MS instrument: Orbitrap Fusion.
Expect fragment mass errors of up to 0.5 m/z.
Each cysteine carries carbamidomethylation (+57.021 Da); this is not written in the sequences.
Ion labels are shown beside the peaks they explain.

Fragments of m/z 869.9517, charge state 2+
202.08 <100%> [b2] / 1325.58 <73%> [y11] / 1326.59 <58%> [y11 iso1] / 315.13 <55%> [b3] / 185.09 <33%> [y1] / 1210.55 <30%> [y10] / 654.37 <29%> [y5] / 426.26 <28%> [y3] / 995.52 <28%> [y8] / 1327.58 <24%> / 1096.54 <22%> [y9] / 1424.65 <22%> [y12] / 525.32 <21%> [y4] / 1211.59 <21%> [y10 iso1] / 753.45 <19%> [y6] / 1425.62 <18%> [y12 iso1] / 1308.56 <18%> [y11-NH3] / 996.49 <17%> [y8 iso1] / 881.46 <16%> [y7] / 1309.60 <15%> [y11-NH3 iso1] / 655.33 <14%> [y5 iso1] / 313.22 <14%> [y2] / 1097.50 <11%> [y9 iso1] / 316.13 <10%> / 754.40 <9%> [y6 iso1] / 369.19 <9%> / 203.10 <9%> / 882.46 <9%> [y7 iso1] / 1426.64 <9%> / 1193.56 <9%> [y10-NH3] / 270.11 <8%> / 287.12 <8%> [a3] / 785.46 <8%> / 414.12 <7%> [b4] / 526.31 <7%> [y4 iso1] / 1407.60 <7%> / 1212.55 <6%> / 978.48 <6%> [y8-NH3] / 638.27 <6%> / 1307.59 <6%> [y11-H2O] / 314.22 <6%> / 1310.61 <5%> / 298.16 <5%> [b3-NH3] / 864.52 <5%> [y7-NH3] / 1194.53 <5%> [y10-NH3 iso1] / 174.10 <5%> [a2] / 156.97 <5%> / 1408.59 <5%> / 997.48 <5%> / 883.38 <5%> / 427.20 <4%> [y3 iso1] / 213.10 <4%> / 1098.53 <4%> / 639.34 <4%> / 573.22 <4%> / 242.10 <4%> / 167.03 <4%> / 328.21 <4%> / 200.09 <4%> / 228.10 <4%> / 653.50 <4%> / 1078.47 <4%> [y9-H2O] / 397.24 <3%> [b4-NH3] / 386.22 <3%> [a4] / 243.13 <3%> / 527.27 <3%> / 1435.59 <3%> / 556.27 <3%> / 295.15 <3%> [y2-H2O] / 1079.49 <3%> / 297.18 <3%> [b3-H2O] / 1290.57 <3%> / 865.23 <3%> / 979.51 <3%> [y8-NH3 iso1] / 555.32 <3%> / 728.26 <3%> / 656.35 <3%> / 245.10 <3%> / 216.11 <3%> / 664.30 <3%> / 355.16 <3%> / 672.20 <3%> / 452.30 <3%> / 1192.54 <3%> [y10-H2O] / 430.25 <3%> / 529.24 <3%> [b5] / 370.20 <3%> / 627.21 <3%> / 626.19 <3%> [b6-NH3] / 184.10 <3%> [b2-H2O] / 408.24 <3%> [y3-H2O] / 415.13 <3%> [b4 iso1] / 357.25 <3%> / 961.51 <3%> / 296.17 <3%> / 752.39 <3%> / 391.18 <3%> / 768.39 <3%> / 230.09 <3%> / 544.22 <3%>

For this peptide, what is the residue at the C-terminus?
Arginine (R)

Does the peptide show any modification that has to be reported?
Yes. To be listed: a heavy SILAC label on R15.

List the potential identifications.
SNLVDNTNQVEVLQR[Label:13C(6)15N(4)] (99%)

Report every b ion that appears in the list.
b2, b3, b4 and b5.